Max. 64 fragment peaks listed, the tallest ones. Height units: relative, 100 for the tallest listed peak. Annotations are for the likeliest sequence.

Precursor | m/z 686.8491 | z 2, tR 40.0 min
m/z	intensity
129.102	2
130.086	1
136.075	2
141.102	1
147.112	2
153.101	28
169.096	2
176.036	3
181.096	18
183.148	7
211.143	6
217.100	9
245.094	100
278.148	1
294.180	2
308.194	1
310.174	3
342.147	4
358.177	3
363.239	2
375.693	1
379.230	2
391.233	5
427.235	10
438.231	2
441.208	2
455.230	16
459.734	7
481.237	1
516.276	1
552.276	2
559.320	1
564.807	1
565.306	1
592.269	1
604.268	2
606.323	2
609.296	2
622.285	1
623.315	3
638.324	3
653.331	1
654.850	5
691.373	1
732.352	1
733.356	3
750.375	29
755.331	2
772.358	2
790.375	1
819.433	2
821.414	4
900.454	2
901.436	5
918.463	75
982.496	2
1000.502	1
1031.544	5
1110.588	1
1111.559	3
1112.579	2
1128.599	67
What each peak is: 245.094 (b2) | 918.463 (y8) | 1128.599 (y10) | 750.375 (y6) | 181.096 (b2-CH4SO) | 455.230 (b4) | 427.235 (a4) | 217.100 (a2) | 459.734 (y8++) | 183.148 (internal PL-CO) | 211.143 (internal PL) | 391.233 (b4-CH4SO) | 901.436 (y8-NH3) | 654.850 (precursor-CH4SO++) | 1031.544 (y9) | 821.414 (b8) | 342.147 (b3) | 358.177 (internal M(ox)PL) | 733.356 (y6-NH3) | 1111.559 (y10-NH3) | 638.324 (y11++) | 310.174 (y2) | 623.315 (b6) | 441.208 (internal PTNQ) | 609.296 (internal PAPTNQ) | 147.112 (y1) | 169.096 (internal PA) | 129.102 (y1-H2O) | 136.075 (Y immonium) | 552.276 (b5) | 900.454 (y8-H2O) | 604.268 (internal PTNQY) | 379.230 (internal PLPA) | 438.231 (y3) | 606.323 (y11-CH4SO++) | 565.306 (y10++ M+1) | 564.807 (y10++) | 278.148 (b3-CH4SO) | 481.237 (internal PAPTN) | 141.102 (internal PA-CO) | 1110.588 (y10-H2O) | 130.086 (y1-NH3) | 308.194 (internal PLP) | 375.693 (y6++) | 516.276 (y9++) | 559.320 (b6-CH4SO)
Likeliest peptide: PM(ox)PLPAPTNQYK (confidence 0.98)
PTMs: oxidation on M2
Bond coverage: 10 of 11
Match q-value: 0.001
Source protein: Guanyl-specific ribonuclease pgl-1 (pgl-1, Q9TZQ3)
Order taken from the database: P7-T8

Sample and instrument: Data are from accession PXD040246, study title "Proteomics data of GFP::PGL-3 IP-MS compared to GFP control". The sample was prepared from Caenorhabditis elegans. The sample: material: embryos; treatment: heat stress (26 °C); extract: GFP-Trap immunoprecipitation. The proteins had been digested by trypsin. Measured on Orbitrap Exploris 480 (HCD).